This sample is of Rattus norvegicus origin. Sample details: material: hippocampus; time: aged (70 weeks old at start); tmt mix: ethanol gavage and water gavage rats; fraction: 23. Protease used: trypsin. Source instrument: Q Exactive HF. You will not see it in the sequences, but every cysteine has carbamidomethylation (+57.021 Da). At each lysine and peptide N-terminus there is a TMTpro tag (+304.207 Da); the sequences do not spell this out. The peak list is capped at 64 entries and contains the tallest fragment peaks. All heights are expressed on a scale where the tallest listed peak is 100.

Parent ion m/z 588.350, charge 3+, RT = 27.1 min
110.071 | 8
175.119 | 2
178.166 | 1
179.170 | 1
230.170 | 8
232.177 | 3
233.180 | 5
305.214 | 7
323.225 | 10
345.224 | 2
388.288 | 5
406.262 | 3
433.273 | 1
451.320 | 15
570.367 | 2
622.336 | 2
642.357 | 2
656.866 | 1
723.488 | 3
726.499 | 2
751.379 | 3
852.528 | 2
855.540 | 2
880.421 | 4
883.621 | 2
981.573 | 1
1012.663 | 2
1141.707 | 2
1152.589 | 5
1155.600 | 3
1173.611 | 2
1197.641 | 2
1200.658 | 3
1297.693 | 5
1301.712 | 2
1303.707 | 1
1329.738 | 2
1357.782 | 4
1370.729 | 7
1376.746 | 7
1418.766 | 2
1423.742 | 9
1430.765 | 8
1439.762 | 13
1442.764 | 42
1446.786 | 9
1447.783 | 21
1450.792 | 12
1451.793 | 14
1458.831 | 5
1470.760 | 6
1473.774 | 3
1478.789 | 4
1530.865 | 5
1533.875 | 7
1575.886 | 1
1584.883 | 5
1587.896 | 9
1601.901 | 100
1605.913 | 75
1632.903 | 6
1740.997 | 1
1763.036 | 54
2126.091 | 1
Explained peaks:
y1: 451.320
y2: 883.621
y3: 1012.663
y4: 1141.707
y6: 1357.782
b1: 406.262
b3: 622.336
b4: 751.379
b5: 880.421
b6 2+: 656.866
parent: 1763.036
whole tag: 305.214
Candidate: TSEEEKK
Match confidence: 90%
Calculated monoisotopic mass: 1762.0294 Da
Backbone bonds with an ion: 5 of 6
Protein: Regulator of microtubule dynamics protein 1 (Rmdn1, Q4G069)
Neutral mass: 1762.028 Da
Order taken from the database: S2-E3